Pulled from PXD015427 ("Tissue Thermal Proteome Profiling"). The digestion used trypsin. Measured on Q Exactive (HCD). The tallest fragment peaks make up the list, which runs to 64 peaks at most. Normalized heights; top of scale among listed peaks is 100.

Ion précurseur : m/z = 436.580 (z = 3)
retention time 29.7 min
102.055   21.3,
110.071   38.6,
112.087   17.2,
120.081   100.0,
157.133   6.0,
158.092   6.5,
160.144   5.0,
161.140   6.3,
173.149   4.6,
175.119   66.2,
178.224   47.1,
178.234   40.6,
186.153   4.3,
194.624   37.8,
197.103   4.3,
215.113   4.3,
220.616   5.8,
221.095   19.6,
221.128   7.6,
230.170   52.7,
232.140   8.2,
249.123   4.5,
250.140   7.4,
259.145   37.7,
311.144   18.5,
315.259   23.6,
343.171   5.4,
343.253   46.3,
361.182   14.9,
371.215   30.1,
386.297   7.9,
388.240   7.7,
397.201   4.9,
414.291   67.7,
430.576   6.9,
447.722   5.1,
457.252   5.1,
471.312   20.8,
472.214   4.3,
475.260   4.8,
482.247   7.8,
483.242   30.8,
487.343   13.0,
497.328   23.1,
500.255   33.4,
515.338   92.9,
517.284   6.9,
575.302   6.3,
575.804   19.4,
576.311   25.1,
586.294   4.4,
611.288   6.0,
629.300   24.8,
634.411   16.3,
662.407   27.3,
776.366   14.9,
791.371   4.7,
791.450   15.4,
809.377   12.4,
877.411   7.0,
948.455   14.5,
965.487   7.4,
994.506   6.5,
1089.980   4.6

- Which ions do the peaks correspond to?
  - imm. E, 102.055
- imm. R-NH3, 112.087
- imm. F, 120.081
- y1-NH3+, 158.092
- y1+, 175.119
- y3++, 194.624
- internal TF-CO, 221.128
- intact tag, 230.170
- internal TF, 249.123
- y4-H2O++, 250.140
- y4++, 259.145
- a1+, 315.259
- internal EGR, 343.171
- b1+, 343.253
- y3-NH3+, 371.215
- a2+, 386.297
- y3+, 388.240
- y6++, 397.201
- b2+, 414.291
- p-H2O+++, 430.576
- y7++, 447.722
- internal EEGR, 472.214
- y8++, 483.242
- a3+, 487.343
- b3-H2O+, 497.328
- y4-NH3+, 500.255
- b3+, 515.338
- y4+, 517.284
- y5-NH3+, 629.300
- a4+, 634.411
- b4+, 662.407
- y6-NH3+, 776.366
- b5+, 791.450
- y7-NH3+, 877.411
- y8-NH3+, 948.455
- y8+, 965.487

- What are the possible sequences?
  (+229.16)-LATFEEGRR
Estimated confidence: almost certain, 99%
Not ruled out: none close

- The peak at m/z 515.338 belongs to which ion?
  That peak, m/z 515.338, is b3+: the first 3 residues (LAT), charge 1+.